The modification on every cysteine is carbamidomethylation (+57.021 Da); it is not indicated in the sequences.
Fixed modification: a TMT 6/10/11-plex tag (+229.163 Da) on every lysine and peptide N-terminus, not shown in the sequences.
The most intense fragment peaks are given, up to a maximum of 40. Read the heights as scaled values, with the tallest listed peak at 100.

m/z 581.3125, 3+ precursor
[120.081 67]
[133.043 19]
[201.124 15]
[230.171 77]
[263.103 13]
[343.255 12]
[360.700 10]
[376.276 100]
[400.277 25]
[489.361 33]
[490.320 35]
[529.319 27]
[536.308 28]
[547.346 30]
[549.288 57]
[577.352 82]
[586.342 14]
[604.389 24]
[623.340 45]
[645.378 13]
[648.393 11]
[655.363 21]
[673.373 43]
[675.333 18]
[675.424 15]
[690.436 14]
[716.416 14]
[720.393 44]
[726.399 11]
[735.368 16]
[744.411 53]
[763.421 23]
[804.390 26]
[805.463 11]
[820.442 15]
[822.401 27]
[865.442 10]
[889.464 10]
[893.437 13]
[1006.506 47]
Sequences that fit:
1. GLFTN(deam)GSCADIK, probability 99%
Modifications: deamidation on N5; Formula: C70[13C]8H126N16[15N]2O24S; Calculated mass: 1740.9122 Da; Intensity explained: 38%; Protein match: Extracellular calcium-sensing receptor (Casr, Q9QY96); Organism: Mus musculus; Precursor neutral mass: 1740.916 Da
Identified fragments: 120.081 imm F | 133.043 imm C(cam) | 230.171 cleaved tag | 376.276 y1 | 400.277 b2 | 489.361 y2 | 547.346 b3 | 604.389 y3 | 648.393 b4 | 675.424 y4 | 763.421 b5 | 820.442 b6 | 889.464 b7-H2O

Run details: The sample was prepared from Mus musculus. The study examines signaling changes underlying beta-cell dysfunction in obese diabetic db/db mice and their recovery toward a normal phenotype when moved from a hyperglycemic to a euglycemic environment. Pancreatic islets from db/db and wild-type mice were profiled by TMT-based quantitative phosphoproteomics and sialylated N-glycopeptide proteomics. Recorded for this sample: strain: C57BL/6J; material: pancreatic islets.